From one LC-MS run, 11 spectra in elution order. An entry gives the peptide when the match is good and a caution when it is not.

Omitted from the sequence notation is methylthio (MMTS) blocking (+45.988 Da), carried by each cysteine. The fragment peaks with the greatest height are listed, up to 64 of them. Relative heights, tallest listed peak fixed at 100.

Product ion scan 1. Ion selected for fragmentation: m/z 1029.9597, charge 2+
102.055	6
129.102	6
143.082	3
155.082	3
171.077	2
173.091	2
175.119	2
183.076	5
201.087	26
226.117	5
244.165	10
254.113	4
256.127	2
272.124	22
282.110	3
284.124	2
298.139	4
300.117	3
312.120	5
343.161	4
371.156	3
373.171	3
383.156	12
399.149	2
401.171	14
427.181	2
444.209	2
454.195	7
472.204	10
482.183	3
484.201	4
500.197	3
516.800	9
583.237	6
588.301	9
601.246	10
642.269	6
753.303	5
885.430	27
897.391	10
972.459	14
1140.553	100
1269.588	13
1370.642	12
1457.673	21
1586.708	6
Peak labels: 1140.55 y12; 885.43 y9; 201.09 b2; 272.12 b3; 1457.67 y15; 972.46 y10; 401.17 b4; 1269.59 y13; 383.16 b4-18; 1370.64 y14; 472.20 b5; 244.17 y2; 601.25 b6; 588.30 y6; 454.20 b5-18; 102.06 a1; 1586.71 y16; 583.24 b6-18; 129.10 y1-18; 183.08 b2-18; 484.20 internal PAEGE; 298.14 internal EPA; 343.16 internal AAEA; 254.11 b3-18; 143.08 internal AA; 373.17 a4; 444.21 a5; 173.09 a2; 256.13 internal PAS
Likeliest peptide: EAAEAESTEPASPAEGEASPK selected as M+1 - 0.99
Mods: none; Bond coverage: 12 of 20; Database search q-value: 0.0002; Source protein: Myristoylated alanine-rich C-kinase substrate (MARCKS, P16527); Order not fixed by the main ion series: E1-A2, P10-A11, P13-E15, G16-S19, P20-K21

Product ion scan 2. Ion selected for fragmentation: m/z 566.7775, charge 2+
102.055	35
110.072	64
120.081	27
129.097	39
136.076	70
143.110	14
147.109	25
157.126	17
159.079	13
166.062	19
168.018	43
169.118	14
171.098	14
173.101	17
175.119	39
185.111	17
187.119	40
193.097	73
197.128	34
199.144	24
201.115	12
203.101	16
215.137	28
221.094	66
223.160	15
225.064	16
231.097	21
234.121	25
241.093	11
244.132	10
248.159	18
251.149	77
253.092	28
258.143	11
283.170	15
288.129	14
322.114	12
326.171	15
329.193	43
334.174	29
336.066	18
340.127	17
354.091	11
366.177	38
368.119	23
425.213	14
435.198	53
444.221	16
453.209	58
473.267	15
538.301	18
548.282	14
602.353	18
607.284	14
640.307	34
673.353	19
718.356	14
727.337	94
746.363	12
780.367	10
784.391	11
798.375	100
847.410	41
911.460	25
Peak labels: 798.38 y8; 727.34 y7; 193.10 a2; 136.08 Y immonium; 221.09 b2; 175.12 y1; 640.31 y6; 334.17 b3; 911.46 y9; 780.37 y8-18
Likeliest peptide: GYLASGSSYAR selected as M+1 - 0.99
Mods: none; Bond coverage: 5 of 10; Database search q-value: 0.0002; Source protein: Cullin associated and neddylation dissociated 1 (CAND1, F1NHL2); Order not fixed by the main ion series: G1-Y2, G6-A10

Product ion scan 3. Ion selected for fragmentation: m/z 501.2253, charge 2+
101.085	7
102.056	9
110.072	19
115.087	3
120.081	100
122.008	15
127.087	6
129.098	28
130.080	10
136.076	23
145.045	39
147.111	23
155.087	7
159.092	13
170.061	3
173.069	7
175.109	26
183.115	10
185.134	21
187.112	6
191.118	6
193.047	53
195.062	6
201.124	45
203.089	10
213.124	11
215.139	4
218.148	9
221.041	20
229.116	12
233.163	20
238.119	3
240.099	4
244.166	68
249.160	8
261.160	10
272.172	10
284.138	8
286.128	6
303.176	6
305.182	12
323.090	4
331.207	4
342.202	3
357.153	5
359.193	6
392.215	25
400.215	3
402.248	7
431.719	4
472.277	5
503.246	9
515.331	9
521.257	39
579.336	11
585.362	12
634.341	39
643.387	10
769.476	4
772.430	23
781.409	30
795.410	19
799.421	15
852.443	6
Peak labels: 120.08 F immonium; 193.05 a2; 201.12 y2-17; 634.34 y6; 521.26 y5; 781.41 y7; 392.22 y4; 147.11 y1; 233.16 internal FL-28; 221.04 b2; 122.01 a1; 305.18 y3; 261.16 internal FL; 503.25 y5-18; 218.15 y2; 102.06 E immonium; 852.44 y8
Likeliest peptide: CAFLESSAK - 0.99
Mods: only the fixed ones; Precursor error: +0.3 ppm; Bond coverage: 8 of 8; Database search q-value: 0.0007; Order not fixed by the main ion series: none

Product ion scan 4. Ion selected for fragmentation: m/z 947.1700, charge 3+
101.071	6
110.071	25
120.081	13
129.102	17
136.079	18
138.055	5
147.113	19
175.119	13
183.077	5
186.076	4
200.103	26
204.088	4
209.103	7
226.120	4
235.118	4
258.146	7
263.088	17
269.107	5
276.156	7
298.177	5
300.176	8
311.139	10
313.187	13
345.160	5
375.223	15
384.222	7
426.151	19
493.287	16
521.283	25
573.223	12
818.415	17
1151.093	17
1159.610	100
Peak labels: 1159.61 y20^2; 200.10 b2; 521.28 b5; 110.07 H immonium; 147.11 y1; 129.10 y1-18; 1151.09 y20-17^2; 493.29 a5; 313.19 b3; 384.22 b4; 276.16 y2; 258.15 y2-18; 209.10 internal AH; 101.07 Q immonium; 183.08 b2-17; 235.12 internal HP
Likeliest peptide: AQIAHPGSNIHNNRDDLLLLQLEEK selected as M+1 - 0.90
Mods: none; Bond coverage: 6 of 24; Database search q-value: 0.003; Source protein: Complement factor D (CFD, A0A8V1A987); Order not fixed by the main ion series: A1-Q2, P6-E23

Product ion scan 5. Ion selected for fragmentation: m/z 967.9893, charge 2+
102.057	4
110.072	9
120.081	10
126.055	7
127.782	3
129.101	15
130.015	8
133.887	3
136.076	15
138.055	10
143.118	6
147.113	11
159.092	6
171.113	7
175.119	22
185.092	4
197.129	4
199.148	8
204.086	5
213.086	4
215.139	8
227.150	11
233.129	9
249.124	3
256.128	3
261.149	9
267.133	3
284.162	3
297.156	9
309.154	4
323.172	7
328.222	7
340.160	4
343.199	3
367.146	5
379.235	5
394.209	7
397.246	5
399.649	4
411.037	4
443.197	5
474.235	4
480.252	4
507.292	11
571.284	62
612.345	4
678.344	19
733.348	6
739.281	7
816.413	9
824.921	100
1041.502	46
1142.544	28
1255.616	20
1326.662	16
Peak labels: 824.92 y15^2; 571.28 y5; 1041.50 y9; 1142.54 y10; 175.12 y1; 1255.62 y11; 1326.66 y12; 507.29 internal PPQAL; 816.41 y15-17^2; 297.16 internal PQA; 215.14 internal LT; 323.17 internal PPQ; 394.21 internal PPQA; 171.11 b2; 143.12 a2; 185.09 internal PS; 197.13 internal LT-18; 474.24 y4; 213.09 internal DP; 480.25 b5
Likeliest peptide: GIDPPQALTPEMIPPSDR selected as M+1 - 0.99
Mods: none; Bond coverage: 10 of 17; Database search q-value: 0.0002; Order not fixed by the main ion series: G1-I2, P10-I13, P15-D17

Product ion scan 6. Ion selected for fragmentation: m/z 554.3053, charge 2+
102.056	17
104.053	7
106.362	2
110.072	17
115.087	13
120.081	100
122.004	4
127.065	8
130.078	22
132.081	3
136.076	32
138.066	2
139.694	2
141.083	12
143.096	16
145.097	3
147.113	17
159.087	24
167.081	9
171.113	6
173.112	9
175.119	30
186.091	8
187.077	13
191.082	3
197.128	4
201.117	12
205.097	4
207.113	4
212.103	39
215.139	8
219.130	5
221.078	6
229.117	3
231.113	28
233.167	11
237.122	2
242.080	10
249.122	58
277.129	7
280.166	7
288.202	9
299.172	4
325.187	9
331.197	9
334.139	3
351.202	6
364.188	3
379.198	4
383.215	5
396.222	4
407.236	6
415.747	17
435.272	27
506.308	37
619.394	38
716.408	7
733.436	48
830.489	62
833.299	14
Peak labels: 120.08 F immonium; 830.49 y7; 249.12 a2; 733.44 y6; 212.10 internal PN; 619.39 y5; 506.31 y4; 175.12 y1; 435.27 y3; 102.06 a1; 415.75 y7^2; 325.19 internal PNL; 288.20 y2; 716.41 y6-17; 407.24 y7-17^2; 299.17 internal NLA; 396.22 internal PNLA
Likeliest peptide: EFPNLAFIR selected as M+1 - 0.99
Mods: none; Bond coverage: 7 of 8; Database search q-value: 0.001; Source protein: Keratocan (PRELP, A0A8V1A1E8); Order not fixed by the main ion series: E1-F2

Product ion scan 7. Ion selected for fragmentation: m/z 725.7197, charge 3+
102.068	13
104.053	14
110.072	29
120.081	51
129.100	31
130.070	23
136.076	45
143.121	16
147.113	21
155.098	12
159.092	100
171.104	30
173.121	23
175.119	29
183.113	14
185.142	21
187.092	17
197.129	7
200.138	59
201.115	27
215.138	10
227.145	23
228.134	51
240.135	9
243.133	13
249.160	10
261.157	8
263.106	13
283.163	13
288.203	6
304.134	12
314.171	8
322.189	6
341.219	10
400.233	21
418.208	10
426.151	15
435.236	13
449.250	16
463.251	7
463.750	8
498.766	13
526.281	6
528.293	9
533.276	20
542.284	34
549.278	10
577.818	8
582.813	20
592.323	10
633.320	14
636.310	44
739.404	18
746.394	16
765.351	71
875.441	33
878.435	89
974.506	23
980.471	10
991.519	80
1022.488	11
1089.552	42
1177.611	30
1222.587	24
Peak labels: 159.09 W immonium; 878.44 y7; 991.52 y8; 765.35 y6; 136.08 Y immonium; 636.31 y5; 542.28 b9^2; 1177.61 y10; 175.12 y1; 974.51 y8-17; 400.23 b3; 533.28 b9-18^2; 582.81 b10-18^2; 739.40 b6; 435.24 y3; 243.13 internal EL; 498.77 b8^2; 215.14 internal EL-28; 418.21 y3-17; 549.28 y4; 463.75 b7^2 iso1; 463.25 b7^2
Likeliest peptide: RKDPELWASVLLESNPYR selected as M+2 - 0.99
Mods: none; Bond coverage: 12 of 17; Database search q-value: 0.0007; Order not fixed by the main ion series: R1-D3, P4-L6, P16-Y17

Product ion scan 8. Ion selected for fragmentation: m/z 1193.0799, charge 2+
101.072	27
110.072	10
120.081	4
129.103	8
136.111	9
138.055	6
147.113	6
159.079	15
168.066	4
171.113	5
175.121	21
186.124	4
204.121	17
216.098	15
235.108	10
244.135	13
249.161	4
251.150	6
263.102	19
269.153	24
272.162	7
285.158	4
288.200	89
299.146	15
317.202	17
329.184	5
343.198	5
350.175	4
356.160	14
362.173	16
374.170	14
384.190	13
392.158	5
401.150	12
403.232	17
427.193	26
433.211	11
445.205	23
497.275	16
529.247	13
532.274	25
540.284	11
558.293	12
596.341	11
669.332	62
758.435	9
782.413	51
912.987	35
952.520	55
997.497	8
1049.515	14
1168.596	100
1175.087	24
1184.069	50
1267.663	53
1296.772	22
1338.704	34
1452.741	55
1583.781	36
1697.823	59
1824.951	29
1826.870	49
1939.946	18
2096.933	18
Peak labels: 1168.60 y10; 288.20 y2; 669.33 y5; 1697.82 y15; 952.52 y8; 1452.74 y13; 1267.66 y11; 782.41 y6; 1184.07 prec-17^2; 1826.87 y16; 1583.78 y14; 1338.70 y12; 101.07 Q immonium; 427.19 b5-18; 532.27 y4; 445.21 b5; 175.12 y1; 1939.95 y17; 2096.93 b20; 403.23 y3; 216.10 internal QS; 159.08 b2; 356.16 b4-18; 374.17 b4; 1049.52 y19^2; 558.29 b6; 540.28 b6-18; 110.07 H immonium; 997.50 y18-17^2; 272.16 internal SAL; 251.15 internal LH; 171.11 internal AV; 285.16 internal NAV
Likeliest peptide: SAQSALENMNAVSEGILHEDLR selected as M+1 - 0.99
Mods: none; Bond coverage: 18 of 21; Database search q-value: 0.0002; Order not fixed by the main ion series: S1-A2, S13-E14, G15-I16

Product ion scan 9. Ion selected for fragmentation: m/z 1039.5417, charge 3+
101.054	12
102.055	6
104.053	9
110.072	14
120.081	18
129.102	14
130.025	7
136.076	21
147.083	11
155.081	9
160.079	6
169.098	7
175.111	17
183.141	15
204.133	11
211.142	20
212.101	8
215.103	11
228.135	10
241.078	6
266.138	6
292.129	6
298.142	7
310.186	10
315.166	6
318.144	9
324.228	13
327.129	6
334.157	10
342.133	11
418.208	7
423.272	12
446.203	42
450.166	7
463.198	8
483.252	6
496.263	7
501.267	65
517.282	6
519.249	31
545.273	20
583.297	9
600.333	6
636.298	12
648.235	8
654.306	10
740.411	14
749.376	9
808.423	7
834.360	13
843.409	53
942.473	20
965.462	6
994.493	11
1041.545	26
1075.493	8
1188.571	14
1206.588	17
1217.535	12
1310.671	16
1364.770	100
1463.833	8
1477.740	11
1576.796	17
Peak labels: 1364.77 y12; 843.41 y7; 519.25 b5-17; 1041.55 y9; 136.08 Y immonium; 942.47 y8; 1206.59 b11; 110.07 H immonium; 1188.57 b11-18; 834.36 b8-17; 324.23 internal PII; 318.14 internal PGY; 1075.49 b10-18; 1463.83 y13; 496.26 y4; 102.06 E immonium
Likeliest peptide: QPPNVDEAIEIPGYQ[Deamidated]VPIIVVPSYPHSR selected as M+1 - 0.40; else Q[Deamidated]PPNVDEAIEIPGYQVPIIVVPSYPHSR selected as M+1 - 0.20; else QPPNVDEAIEIPGYQVPIIVVPSYPHSR selected as M+2 - 0.15; else QPPN[Deamidated]VDEAIEIPGYQVPIIVVPSYPHSR selected as M+1 - 0.15
The extra dalton could be deamidation or an isotope peak.
Source protein: Fibronectin (FN1, P11722)

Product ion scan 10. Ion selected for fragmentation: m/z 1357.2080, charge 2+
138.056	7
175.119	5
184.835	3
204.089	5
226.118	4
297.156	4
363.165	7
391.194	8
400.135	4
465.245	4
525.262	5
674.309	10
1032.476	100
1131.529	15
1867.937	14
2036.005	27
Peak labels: 1032.48 y9; 2036.01 y19; 1131.53 y10; 1867.94 y17; 674.31 y6; 391.19 y3; 363.17 internal TNF; 525.26 internal PQAID; 175.12 y1; 465.25 internal PAPQA; 226.12 internal PQ; 297.16 internal APQ
Likeliest peptide: VTITNFPAPQAIDVLVPNFPADESR selected as M+2 - 0.85
Mods: none; Bond coverage: 7 of 24; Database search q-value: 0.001; Order not fixed by the main ion series: V1-F6, P7-A8, P9-L15, P17-F19, P20-D22, E23-S24

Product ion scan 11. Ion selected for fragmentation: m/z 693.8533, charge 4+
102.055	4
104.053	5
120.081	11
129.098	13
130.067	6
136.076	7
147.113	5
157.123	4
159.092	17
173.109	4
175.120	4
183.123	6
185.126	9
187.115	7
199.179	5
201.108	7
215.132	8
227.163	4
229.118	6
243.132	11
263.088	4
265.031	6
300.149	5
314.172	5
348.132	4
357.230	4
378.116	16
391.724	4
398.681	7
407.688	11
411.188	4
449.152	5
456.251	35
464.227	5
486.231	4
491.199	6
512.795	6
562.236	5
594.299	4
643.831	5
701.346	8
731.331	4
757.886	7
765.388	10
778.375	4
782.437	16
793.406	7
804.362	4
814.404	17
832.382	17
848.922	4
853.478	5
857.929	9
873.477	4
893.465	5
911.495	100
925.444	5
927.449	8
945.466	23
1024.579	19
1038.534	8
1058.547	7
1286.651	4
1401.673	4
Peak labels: 911.50 y8; 456.25 y8^2; 945.47 b10; 1024.58 y9; 832.38 b9; 378.12 internal LDC; 407.69 b9-18^2; 243.13 internal LE; 857.93 y15^2; 185.13 internal AL; 927.45 b10-18; 701.35 y12^2; 793.41 y14^2; 757.89 y13^2; 1058.55 b11; 265.03 internal DC; 491.20 internal LDCI; 229.12 internal LD; 512.80 y9^2; 147.11 y1; 464.23 b10-18^2; 643.83 y11^2; 449.15 internal ALDC; 314.17 internal LEA; 102.06 E immonium; 486.23 b5; 263.09 internal CI; 1401.67 y12; 731.33 b8; 848.92 y15-18^2; 1286.65 y11; 594.30 b12^2
Likeliest peptide: KDGNASGTTLLEALDCILPPTRPTDK - 0.90
Mods: only the fixed ones; Precursor error: +0.3 ppm; Bond coverage: 12 of 25; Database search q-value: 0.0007; Order not fixed by the main ion series: K1-A5, S6-T8, C16-I17, P19-D25

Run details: Origin (species): Gallus gallus. Recorded for this sample: strain: specific-pathogen-free White Leghorn; material: spleen; time: 4 days post-infection. Protein cleavage by trypsin. Instrument | Q Exactive.